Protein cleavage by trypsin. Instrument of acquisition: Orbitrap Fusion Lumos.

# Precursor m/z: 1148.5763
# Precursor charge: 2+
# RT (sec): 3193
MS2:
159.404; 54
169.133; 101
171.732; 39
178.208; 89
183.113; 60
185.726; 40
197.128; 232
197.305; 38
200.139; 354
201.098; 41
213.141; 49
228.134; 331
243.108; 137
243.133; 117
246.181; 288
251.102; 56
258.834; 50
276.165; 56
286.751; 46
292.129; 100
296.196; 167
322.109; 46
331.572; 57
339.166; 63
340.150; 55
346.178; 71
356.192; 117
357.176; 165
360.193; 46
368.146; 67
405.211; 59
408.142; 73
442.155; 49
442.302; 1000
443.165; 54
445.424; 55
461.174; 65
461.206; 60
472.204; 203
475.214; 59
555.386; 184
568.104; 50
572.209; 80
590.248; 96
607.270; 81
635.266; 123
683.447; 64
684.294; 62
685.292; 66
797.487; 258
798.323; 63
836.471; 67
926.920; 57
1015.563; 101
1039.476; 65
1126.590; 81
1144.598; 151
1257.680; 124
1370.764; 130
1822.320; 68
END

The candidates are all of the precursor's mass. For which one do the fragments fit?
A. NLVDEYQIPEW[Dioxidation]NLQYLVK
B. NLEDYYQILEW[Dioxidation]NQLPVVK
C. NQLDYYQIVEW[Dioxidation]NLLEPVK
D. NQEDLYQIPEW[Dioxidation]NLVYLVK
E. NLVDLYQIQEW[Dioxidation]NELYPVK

B fits best. Series b and y, matched ions: 2 for A, 15 for B, 3 for C, 2 for D and 2 for E.

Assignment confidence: 0.90
What each peak is:
y4: 442.302
a2: 200.139
b2: 228.134
y2: 246.181
y7: 797.487
internal PV: 197.128
b4: 472.204
y5: 555.386
internal PVV: 296.196
b3: 357.176
y9: 1144.598
internal NQ: 243.108
y11: 1370.764
y10: 1257.680
b5: 635.266
internal NQL: 356.192
internal LE: 243.133
y8: 1015.563
internal PV-CO: 169.133
internal YQ: 292.129
y9-H2O: 1126.590
a5: 607.270
internal EDY: 408.142
b8: 1039.476
internal W[Dioxidation]NQ: 461.174
y6: 683.447
b6: 798.323
b3-H2O: 339.166
internal LEW[Dioxidation]: 461.206
internal YQI: 405.211
b3-NH3: 340.150